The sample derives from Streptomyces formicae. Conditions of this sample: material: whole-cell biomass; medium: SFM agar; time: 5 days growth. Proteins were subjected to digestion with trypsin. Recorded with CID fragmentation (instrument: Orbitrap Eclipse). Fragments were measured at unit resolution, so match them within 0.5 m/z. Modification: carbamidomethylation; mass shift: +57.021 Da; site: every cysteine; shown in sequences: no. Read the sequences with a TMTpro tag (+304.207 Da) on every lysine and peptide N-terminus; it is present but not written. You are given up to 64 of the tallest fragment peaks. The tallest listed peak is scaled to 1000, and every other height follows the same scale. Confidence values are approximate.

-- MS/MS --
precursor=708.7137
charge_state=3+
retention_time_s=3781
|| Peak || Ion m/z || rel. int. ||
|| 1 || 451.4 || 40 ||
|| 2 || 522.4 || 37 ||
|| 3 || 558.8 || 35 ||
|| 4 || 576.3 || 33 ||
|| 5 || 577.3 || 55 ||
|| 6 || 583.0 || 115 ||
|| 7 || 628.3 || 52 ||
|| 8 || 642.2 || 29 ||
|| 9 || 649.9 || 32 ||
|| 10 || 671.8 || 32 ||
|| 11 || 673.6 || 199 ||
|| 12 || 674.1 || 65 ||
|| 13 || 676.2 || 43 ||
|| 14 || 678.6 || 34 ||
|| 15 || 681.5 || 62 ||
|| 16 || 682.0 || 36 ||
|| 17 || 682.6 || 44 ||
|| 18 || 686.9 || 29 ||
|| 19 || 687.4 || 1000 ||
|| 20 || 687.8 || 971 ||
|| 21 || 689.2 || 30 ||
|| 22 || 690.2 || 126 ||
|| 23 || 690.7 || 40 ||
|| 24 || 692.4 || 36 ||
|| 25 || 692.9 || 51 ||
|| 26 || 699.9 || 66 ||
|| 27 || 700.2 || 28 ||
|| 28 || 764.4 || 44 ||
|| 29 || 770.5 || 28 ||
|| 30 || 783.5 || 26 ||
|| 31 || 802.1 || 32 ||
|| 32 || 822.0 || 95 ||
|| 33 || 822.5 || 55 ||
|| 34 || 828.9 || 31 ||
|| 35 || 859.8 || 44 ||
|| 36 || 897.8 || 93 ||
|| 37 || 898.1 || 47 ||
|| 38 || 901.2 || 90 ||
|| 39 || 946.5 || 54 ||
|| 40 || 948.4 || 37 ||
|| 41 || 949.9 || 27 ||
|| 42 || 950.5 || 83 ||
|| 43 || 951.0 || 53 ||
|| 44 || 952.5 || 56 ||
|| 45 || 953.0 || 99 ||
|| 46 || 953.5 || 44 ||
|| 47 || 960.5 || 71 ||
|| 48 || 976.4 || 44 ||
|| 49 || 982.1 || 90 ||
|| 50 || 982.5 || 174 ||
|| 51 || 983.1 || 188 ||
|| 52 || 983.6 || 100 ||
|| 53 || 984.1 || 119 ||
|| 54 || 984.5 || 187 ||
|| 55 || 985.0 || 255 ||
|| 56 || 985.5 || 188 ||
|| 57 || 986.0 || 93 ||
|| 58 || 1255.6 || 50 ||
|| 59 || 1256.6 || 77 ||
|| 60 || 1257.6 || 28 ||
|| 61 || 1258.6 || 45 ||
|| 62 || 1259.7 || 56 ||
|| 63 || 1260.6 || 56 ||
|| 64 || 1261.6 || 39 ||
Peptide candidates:
#1 YETFDRPIM[Oxidation]EAK | high
Mods: oxidation on M9
Elemental formula: C83[13C]14H152N18[15N]4O28S
Calculated monoisotopic mass: 2123.1218 Da
Error: -1.2 ppm
Explained intensity: 6%
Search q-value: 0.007
From protein: L-arabinose-binding periplasmic protein AraF (KY5_6183, A0A291QHL6)
Observed mass: 2123.119 Da
Assigned peaks: 451.4 = y1, 522.4 = y2, 558.8 = b6²⁺, 583.0 = y7²⁺, 764.4 = y10²⁺, 802.1 = b10²⁺, 960.5 = b5